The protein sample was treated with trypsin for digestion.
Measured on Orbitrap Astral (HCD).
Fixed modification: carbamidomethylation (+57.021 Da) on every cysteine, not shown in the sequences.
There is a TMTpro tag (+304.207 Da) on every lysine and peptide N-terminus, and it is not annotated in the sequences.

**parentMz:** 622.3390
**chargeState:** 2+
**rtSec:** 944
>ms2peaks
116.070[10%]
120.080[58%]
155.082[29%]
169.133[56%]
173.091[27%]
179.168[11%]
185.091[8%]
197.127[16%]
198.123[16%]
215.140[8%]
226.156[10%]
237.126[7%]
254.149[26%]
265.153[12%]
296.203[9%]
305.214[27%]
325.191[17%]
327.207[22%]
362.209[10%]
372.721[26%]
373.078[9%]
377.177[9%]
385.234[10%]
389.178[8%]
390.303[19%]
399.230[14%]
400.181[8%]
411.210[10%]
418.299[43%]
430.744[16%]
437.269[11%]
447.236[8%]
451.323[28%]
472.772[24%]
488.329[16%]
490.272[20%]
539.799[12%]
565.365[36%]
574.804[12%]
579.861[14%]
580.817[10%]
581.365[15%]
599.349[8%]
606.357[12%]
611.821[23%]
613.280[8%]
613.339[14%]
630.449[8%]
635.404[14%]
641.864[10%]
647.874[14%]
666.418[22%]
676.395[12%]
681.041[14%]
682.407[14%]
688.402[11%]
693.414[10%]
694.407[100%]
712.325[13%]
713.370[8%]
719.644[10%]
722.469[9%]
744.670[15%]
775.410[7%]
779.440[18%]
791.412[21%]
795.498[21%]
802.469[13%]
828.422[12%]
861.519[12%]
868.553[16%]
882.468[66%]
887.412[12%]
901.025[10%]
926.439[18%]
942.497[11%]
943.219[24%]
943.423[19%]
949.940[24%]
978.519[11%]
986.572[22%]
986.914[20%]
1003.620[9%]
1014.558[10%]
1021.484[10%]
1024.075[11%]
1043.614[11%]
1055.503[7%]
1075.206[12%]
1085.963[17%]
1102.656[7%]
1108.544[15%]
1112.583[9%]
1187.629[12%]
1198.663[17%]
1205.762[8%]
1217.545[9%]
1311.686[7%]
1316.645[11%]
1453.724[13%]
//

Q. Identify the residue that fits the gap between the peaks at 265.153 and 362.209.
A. It works out to 97.056, which fits proline (P) (residue mass 97.053).

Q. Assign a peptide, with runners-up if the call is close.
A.
1. IFEMGPVF [95%]

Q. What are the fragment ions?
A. imm F at 120.080, GPV internal at 254.149, y2 at 265.153, cleaved tag at 305.214, y3 at 362.209, a1 at 390.303, b1 at 418.299, b2 at 565.365, a3 at 666.418, b3-H2O at 676.395, b3 at 694.407, b5 at 882.468

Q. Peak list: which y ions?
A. y2 and y3.

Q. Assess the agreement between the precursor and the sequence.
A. Error in ppm: -0.7 (calculated m/z 622.3394).